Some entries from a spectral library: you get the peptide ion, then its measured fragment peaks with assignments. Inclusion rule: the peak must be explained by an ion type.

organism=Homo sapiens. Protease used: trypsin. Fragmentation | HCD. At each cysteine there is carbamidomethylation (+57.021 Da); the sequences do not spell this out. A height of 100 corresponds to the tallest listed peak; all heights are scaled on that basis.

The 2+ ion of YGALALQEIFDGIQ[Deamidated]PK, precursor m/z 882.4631
(1359.713,52) = y12
(1288.678,67) = y11
(1175.593,73) = y10
(1158.568,22) = y10-NH3
(1047.536,63) = y9
(918.494,38) = y8
(805.407,40) = y7
(658.342,18) = y6
(543.315,44) = y5
(476.250,37) = b5
(448.255,28) = a5
(405.214,20) = b4
(377.219,23) = a4
(355.197,35) = y3-H2O
(313.186,40) = internal ALQ
(292.129,100) = b3
(244.165,52) = y2
(242.149,29) = internal LQ
(221.092,46) = b2
(185.128,15) = internal AL
(136.076,28) = immonium Y
(129.102,15) = y1-H2O
(120.081,29) = immonium F
Reliability: 99%

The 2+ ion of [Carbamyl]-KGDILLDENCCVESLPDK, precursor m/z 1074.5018
(1691.765,6) = y14
(1578.675,14) = y13
(1465.593,18) = y12
(1221.523,8) = y10
(947.459,5) = y8
(688.351,11) = y6
(666.384,6) = b6-NH3
(559.308,20) = y5
(553.298,11) = b5-NH3
(549.180,5) = internal CCVE
(472.277,13) = y4
(457.240,10) = b4
(440.214,18) = b4-NH3
(429.244,7) = a4
(399.224,13) = internal GDIL
(359.192,100) = y3
(344.156,17) = b3
(341.182,9) = y3-H2O
(327.130,31) = b3-NH3
(286.139,11) = internal GDI
(262.140,16) = y2
(229.118,5) = internal DI
(213.087,8) = internal PD
(147.113,15) = y1
(129.102,13) = y1-H2O
Reliability: 99%

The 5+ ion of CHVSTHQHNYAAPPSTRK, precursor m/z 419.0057
(850.363,8) = b7
(703.804,20) = b12^2
(685.400,23) = y6
(668.286,43) = b11^2
(659.773,15) = b11-NH3^2
(632.768,20) = b10^2
(588.347,86) = y5
(570.336,13) = y5-H2O
(551.236,36) = b9^2
(494.214,14) = b8^2
(491.294,58) = y4
(469.539,29) = b12^3
(445.859,37) = b11^3
(422.180,42) = b10^3
(416.001,13) = precursor-NH3^5+2i
(415.802,23) = precursor-NH3^5+i
(415.601,25) = precursor-NH3^5
(415.402,17) = precursor-H2O^5
(414.240,10) = y8^2
(404.262,25) = y3
(397.166,10) = b3
(378.721,19) = y7^2
(367.826,26) = b9^3
(343.203,100) = y6^2
(334.198,14) = y6-H2O^2
(298.097,22) = b2
(294.677,9) = y5^2
(136.076,49) = immonium Y
(110.072,37) = immonium H
Reliability: 99%

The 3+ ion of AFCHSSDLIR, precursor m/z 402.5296
(827.438,24) = y7
(690.379,63) = y6
(603.346,18) = y5
(567.772,34) = y9^2
(558.766,6) = y9-H2O^2
(516.314,11) = y4
(494.237,52) = y8^2
(485.726,15) = y8-NH3^2
(485.232,24) = y8-H2O^2
(414.222,39) = y7^2
(405.217,16) = y7-H2O^2
(385.129,5) = internal CHS
(308.107,5) = internal FC
(298.097,30) = internal CH
(288.203,11) = y2
(219.113,7) = b2
(191.118,65) = a2
(175.119,24) = y1
(120.081,100) = immonium F
(110.072,19) = immonium H
Reliability: 99%